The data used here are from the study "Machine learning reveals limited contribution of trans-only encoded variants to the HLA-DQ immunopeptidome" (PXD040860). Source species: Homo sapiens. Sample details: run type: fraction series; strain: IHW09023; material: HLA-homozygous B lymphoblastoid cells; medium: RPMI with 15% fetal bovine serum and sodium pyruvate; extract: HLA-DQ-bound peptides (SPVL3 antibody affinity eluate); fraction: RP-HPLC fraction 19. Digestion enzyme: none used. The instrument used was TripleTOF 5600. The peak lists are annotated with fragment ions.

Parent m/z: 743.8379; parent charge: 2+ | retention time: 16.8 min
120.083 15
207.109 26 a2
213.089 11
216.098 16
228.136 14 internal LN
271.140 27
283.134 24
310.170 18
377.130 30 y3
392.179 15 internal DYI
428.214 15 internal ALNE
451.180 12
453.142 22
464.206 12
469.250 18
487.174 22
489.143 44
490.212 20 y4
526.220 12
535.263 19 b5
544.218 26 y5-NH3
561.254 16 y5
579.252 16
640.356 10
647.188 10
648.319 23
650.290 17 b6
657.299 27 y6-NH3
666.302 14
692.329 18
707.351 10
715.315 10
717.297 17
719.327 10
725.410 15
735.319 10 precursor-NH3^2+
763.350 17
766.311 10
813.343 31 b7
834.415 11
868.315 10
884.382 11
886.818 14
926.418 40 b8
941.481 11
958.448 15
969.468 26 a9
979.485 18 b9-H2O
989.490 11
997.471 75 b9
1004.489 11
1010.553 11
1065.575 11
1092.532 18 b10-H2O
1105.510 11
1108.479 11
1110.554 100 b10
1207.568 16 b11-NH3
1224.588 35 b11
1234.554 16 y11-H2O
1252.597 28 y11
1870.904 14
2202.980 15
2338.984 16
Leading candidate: AYDGKDYIALNED
ID confidence: favoured
Other candidates: AYDGKDYLALNED, outside chance
These differ only by I and L, which have the same mass.